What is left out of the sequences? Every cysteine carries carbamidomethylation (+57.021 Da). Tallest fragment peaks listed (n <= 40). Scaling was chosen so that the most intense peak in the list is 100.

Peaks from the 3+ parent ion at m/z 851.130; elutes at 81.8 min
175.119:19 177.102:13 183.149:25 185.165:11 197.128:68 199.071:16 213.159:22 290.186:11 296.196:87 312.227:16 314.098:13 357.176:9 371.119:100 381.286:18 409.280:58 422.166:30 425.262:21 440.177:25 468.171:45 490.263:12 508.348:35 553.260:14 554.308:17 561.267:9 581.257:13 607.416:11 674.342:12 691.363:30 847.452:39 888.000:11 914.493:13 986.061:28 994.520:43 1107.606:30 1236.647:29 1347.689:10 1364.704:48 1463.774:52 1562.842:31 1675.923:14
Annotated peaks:
ion	m/z
b4+	371.119
int PVV	296.196
int PV	197.128
int LPVV	409.280
y12+	1463.774
y11+	1364.704
b5+	468.171
y8+	994.520
y7+	847.452
int PVVIV	508.348
y13+	1562.842
y5+	691.363
y9+	1107.606
y10+	1236.647
y17++	986.061
a5+	440.177
int VI	213.159
y3+	425.262
y1+	175.119
y4+	554.308
b2+	199.071
int VVI	312.227
y14+	1675.923
a6+	553.260
b3+	314.098
b6+	581.257
y5-NH3+	674.342
int VI-CO	185.165
y15++	888.000
int PVVIVV	607.416
y11-NH3+	1347.689
int VQE	357.176
Peptide: (pyro)-QSDGPLPVVIVVQEIFGVHEHIR, probability 0.99
PTMs: cyclisation to pyroglutamate on the N-terminus
Calculated mass: 2550.3595 Da
Backbone bonds with an ion: 18 of 22
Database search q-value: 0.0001
Protein match: Putative carboxymethylenebutenolidase (ysgA, Q8X8L4)
Residues: 51-73

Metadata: Origin (species): Escherichia coli. Enzyme used for proteolysis: trypsin. MS2 spectra: HCD, acquired on Q Exactive.